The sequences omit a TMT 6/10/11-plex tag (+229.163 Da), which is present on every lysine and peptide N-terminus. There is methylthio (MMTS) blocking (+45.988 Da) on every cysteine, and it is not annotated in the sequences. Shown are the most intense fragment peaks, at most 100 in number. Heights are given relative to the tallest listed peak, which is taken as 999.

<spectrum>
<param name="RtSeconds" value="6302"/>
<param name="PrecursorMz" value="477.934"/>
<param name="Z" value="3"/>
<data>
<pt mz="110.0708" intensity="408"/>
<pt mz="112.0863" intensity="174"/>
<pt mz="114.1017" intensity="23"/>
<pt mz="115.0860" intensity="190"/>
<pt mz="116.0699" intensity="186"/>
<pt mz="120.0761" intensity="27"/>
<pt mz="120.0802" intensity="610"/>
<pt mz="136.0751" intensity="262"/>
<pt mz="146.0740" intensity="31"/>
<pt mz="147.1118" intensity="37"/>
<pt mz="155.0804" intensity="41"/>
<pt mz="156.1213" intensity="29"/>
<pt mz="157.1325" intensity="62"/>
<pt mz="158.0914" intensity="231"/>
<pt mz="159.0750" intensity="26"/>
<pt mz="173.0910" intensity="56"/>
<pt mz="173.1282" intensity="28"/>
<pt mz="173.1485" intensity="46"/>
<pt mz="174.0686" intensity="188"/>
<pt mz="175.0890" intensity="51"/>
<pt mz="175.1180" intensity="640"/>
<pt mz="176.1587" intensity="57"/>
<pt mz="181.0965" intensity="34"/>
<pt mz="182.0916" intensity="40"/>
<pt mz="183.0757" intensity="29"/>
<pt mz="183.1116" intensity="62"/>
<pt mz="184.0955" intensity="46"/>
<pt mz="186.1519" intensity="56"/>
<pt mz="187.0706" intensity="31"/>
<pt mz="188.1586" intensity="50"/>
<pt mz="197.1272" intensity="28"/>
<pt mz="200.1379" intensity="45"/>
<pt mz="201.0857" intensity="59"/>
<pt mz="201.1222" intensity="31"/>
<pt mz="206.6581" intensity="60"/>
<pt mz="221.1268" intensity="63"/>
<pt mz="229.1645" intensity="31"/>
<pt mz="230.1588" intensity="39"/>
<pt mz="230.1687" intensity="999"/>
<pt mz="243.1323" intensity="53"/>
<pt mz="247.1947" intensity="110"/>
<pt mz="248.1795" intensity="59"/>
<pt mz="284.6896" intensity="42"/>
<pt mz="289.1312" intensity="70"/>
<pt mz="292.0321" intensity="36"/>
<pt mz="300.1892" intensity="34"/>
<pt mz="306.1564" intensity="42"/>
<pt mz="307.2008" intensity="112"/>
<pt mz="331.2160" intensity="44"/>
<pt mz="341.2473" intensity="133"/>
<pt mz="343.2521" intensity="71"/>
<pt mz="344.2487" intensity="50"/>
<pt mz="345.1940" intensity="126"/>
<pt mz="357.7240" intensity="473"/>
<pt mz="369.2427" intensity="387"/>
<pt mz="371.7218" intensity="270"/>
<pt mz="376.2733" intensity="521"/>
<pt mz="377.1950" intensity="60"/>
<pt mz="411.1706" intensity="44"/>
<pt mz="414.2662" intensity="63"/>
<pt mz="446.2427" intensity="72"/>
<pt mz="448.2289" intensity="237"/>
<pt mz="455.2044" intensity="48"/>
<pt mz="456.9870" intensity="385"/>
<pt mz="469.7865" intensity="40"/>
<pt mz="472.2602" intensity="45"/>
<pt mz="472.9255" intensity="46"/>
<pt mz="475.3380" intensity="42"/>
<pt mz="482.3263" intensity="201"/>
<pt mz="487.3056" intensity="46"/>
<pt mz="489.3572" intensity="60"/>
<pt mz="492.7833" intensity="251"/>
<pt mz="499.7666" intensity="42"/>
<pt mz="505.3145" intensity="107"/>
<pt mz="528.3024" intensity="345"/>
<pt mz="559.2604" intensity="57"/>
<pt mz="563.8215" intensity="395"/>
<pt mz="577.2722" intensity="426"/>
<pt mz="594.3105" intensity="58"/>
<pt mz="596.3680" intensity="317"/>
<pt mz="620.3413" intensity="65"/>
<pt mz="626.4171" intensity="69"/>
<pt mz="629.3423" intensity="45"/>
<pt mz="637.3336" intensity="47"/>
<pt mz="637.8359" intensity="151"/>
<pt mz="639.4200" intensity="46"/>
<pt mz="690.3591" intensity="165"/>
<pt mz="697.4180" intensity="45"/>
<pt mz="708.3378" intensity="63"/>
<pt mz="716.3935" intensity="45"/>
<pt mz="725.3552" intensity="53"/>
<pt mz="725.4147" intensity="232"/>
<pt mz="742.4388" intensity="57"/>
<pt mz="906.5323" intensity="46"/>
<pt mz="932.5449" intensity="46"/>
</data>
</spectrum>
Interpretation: RLNEIEAAMR [99%]
Modifications: only the fixed ones | Formula: C57[13C]4H107N18[15N]O18S | Share of listed intensity explained: 45% | Taxon: Rattus norvegicus | Residues the ladder does not order: R1-N3
Explained peaks: 112.0863 = immonium R-NH3; 158.0914 = y1-NH3; 175.1180 = y1; 230.1687 = intact tag; 289.1312 = y2-NH3; 306.1564 = y2; 307.2008 = b3++; 371.7218 = b4++; 377.1950 = y3; 448.2289 = y4; 472.2602 = parent-NH3+++; 482.3263 = b2-NH3; 492.7833 = b6++; 528.3024 = b7++; 559.2604 = y5-H2O; 563.8215 = b8++; 577.2722 = y5; 596.3680 = b3-NH3; 620.3413 = b9-H2O++; 629.3423 = b9++; 690.3591 = y6; 716.3935 = parent++; 725.4147 = b4-NH3; 742.4388 = b4

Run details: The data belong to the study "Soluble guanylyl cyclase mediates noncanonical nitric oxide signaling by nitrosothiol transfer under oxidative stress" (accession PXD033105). The study's record names Mus musculus and Rattus norvegicus. Protease: trypsin. MS/MS acquired on Q Exactive HF.